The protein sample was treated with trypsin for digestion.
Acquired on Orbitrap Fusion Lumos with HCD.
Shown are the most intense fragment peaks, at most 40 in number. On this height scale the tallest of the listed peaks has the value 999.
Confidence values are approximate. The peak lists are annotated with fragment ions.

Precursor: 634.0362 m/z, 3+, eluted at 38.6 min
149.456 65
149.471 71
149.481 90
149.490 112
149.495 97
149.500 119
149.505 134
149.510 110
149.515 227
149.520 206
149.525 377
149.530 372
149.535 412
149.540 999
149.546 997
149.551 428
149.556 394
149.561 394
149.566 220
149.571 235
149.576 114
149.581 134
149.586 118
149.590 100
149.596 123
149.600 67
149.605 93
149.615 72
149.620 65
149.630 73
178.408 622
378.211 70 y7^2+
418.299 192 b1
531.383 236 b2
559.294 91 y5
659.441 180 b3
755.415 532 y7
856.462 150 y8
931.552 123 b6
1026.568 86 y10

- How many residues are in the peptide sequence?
  Its length is 15 residues.

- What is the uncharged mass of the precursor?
  Subtract 1.00728 from the m/z and multiply the result by 3: 1899.087 Da.

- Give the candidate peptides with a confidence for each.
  {"[TMTpro]-LIQQSGLTPVQAQGR": "almost certain"}

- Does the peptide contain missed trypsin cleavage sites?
  Zero.

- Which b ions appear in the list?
  b1, b2, b3 and b6.

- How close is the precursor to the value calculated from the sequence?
  Calculated m/z: 634.0360; error: +0.3 ppm.

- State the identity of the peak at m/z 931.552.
  m/z 931.552 is labelled b6, which refers to the first 6 residues (LIQQSG), charge 1+.